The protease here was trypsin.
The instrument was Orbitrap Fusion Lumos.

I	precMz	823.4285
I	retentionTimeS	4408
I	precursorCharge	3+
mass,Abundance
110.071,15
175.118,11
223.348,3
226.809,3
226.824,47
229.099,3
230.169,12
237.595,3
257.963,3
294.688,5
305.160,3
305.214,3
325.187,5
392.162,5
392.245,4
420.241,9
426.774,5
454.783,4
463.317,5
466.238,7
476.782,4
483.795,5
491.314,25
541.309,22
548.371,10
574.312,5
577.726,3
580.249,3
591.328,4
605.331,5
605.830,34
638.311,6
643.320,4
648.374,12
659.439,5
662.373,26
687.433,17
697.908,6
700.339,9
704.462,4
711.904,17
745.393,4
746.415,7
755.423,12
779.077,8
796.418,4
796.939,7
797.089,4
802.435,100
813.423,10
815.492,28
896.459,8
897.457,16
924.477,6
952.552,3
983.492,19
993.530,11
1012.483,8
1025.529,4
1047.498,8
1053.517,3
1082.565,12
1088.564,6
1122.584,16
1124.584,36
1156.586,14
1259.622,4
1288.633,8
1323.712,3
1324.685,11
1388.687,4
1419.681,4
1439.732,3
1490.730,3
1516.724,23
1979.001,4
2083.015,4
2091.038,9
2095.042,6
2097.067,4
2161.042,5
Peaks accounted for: y1 at 175.118, y3 at 466.238, y7 at 897.457, y8 at 1012.483, y10 at 1288.633, y11 at 1419.681, y12 at 1516.724, b1 at 392.245, b2 at 491.314, b4 at 687.433, b5 at 815.492, b6 at 952.552, b6++ at 476.782, a2 at 463.317, a4 at 659.439, internal PVQ at 325.187, internal PMY at 392.162, imm H at 110.071, intact tag at 305.214
Leading candidate: (tmtpro)-SVPVQHPMYIDGQFVTW(kyn)R, 85%; or none of these, 15%
Mods: a TMTpro tag on the N-terminus and oxidation to kynurenine on W17
Formula: C107[13C]7H171N27[15N]2O30S
Precursor mass error: -0.3 ppm
Explained intensity: 24%
Stretches of unproven order: P3-V4, Y9-I10, G12-V15, T16-W17